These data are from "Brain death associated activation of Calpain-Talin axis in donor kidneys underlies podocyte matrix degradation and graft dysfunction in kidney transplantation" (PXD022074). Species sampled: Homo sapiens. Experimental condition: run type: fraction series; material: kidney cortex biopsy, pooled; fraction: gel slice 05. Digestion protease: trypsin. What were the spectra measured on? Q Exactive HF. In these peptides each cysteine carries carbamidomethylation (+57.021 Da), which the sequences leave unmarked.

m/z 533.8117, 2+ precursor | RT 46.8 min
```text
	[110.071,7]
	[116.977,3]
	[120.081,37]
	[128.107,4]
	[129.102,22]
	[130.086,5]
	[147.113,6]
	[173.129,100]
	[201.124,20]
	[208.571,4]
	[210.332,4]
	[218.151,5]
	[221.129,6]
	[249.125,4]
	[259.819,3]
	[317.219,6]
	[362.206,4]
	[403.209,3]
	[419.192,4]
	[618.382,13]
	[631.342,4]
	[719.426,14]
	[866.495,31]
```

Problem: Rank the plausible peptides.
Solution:
1. SIFTSTIVAK: 0.99

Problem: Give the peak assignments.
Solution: 120.081 imm(F) | 129.102 y1-H2O+ | 130.086 y1-NH3+ | 147.113 y1+ | 173.129 a2+ | 201.124 b2+ | 218.151 y2+ | 221.129 FT-CO internal | 249.125 FT internal | 317.219 y3+ | 362.206 IFT internal | 618.382 y6+ | 719.426 y7+ | 866.495 y8+